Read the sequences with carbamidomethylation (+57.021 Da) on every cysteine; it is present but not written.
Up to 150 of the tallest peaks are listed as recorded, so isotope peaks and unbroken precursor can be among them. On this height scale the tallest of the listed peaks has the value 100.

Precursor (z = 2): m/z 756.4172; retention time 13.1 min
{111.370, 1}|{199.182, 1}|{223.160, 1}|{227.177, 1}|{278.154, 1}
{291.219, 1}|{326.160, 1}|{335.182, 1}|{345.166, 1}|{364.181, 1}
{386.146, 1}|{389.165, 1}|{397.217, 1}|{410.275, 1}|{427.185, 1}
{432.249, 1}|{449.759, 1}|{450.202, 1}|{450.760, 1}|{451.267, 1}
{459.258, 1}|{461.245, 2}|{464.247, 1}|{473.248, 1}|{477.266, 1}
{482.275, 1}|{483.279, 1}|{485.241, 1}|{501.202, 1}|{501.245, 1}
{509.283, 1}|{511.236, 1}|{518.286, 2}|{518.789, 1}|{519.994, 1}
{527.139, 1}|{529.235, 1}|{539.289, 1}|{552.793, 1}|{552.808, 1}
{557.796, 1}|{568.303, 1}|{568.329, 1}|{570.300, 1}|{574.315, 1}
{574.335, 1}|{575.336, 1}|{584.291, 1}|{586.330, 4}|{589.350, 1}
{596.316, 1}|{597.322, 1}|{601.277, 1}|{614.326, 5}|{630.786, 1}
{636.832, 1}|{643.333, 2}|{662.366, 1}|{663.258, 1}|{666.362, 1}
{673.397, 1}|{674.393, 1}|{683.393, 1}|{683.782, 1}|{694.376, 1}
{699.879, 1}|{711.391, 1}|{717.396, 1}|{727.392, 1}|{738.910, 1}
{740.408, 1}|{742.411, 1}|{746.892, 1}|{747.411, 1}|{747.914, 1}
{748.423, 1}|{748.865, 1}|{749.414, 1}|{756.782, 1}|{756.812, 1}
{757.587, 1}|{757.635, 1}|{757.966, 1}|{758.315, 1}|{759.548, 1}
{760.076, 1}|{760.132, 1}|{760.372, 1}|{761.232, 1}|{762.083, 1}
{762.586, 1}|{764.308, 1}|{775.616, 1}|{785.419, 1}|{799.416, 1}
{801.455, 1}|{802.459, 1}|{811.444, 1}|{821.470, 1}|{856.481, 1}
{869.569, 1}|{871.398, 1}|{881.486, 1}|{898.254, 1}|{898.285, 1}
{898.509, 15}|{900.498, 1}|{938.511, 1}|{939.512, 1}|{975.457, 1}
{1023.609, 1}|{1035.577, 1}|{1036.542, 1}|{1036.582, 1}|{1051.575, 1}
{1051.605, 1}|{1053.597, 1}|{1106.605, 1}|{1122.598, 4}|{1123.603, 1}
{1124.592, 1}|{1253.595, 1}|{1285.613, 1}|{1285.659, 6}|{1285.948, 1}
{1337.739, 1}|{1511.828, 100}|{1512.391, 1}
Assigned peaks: 199.182 [a2], 227.177 [b2], 449.759 [y8²⁺], 459.258 [b4-H2O], 461.245 [y4], 477.266 [b4], 501.245 [int(LYSH)], 509.283 [y9-H2O²⁺], 518.286 [y9²⁺], 518.789 [y9²⁺ 13C], 552.793 [y10-H2O²⁺], 586.330 [a5], 596.316 [b5-H2O], 614.326 [b5], 643.333 [y11²⁺], 673.397 [y6], 699.879 [y12²⁺], 747.411 [precursor-H2O²⁺], 801.455 [y7], 881.486 [y8-NH3], 898.509 [y8], 938.511 [b8], 939.512 [b8 13C], 1122.598 [y10], 1123.603 [y10 13C], 1285.659 [y11], 1511.828 [precursor]
Proposed peptide: ILYSHPQVLGQTR 90%
PTMs: none
Elemental formula: C68H110N20O19
Error: -3.8 ppm
Protein match: Bifunctional chorismate mutase/prephenate dehydratase (Amuc_0009, B2UL67)
Protein positions: 210-222
Precursor neutral mass: 1510.820 Da
Order not shown by the fragments: G10-R13

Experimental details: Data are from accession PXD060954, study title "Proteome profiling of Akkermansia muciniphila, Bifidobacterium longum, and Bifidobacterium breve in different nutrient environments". Organism of origin: Akkermansia muciniphila ATCC BAA-835. Conditions of this sample: strain: ATCC BAA-835; treatment: monoculture; medium: BHI base medium; material: cell pellet; time: 24 h. Peptides were produced with trypsin as the protease. Analysis was carried out on timsTOF Pro.